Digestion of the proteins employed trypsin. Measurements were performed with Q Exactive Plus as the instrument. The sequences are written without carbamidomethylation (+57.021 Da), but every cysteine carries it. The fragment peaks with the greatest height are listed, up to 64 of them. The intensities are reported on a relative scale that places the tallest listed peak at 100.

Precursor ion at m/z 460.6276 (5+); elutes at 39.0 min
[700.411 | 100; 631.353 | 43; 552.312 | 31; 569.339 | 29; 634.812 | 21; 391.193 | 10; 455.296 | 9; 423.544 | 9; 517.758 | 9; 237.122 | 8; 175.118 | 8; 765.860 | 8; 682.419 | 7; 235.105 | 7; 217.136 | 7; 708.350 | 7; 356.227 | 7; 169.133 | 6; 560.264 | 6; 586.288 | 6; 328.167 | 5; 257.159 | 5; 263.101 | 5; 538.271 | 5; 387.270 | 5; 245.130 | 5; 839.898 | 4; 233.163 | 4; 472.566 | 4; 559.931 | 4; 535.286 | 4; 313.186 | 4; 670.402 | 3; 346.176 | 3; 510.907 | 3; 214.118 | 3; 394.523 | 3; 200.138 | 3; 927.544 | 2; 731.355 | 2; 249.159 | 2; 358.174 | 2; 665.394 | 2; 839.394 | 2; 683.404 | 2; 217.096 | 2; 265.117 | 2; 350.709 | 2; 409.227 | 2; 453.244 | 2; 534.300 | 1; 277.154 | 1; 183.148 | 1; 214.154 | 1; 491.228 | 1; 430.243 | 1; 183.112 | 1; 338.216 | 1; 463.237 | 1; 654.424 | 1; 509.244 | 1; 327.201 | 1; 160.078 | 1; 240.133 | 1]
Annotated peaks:
- y1 +R, 175.12
- y3 +PH, 409.23
- y4 +E, 538.27
- y9^2+, 517.76
- y10^2+ +H, 586.29
- y10^3+, 391.19
- y11^2+ +P, 634.81
- y11^3+, 423.54
- y12^2+ +F, 708.35
- y12^3+, 472.57
- y13^2+ +D, 765.86
- y13^3+, 510.91
- y14^2+ +F, 839.39
- y14^3+, 559.93
- b2 +IM, 245.13
- b3 +T, 346.18
- b4 +Y, 509.24
- b3-H2O, 328.17
- b4-H2O, 491.23
- a2, 217.14
- y14^3+ isotope, 560.26
Peptide: IMTYLFDFPHGARPDEPHR (confidence 99%)
Modifications: none
Share of listed intensity explained: 28%
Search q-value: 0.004
Observed mass: 2298.102 Da